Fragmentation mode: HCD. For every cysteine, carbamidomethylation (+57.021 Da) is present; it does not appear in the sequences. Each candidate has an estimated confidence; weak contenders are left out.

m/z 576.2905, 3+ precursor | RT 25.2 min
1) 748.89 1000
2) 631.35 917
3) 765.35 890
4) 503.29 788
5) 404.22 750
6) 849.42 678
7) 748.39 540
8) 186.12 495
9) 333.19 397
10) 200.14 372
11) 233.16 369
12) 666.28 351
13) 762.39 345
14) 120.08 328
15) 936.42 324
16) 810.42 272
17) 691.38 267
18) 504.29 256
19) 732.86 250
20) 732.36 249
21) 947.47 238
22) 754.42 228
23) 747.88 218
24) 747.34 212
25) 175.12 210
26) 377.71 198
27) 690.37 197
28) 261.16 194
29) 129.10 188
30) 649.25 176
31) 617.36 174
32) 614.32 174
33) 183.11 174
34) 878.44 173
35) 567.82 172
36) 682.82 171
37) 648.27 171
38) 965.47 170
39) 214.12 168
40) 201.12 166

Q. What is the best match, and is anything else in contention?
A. {"QHVEDGVLSMQVASAR": "99%"}

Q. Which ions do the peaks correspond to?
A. 175.12 is y1 | 183.11 is int(LS-H2O) | 201.12 is int(LS) | 333.19 is y3 | 404.22 is y4 | 503.29 is y5 | 614.32 is y6-NH3 | 631.35 is y6 | 648.27 is b6-H2O | 649.25 is b6-NH3 | 666.28 is b6 | 732.36 is b14-H2O²⁺ | 732.86 is b14-H2O²⁺+i | 747.34 is b7-H2O | 762.39 is y7 | 765.35 is b7 | 849.42 is y8 | 878.44 is b8 | 947.47 is b9-H2O | 965.47 is b9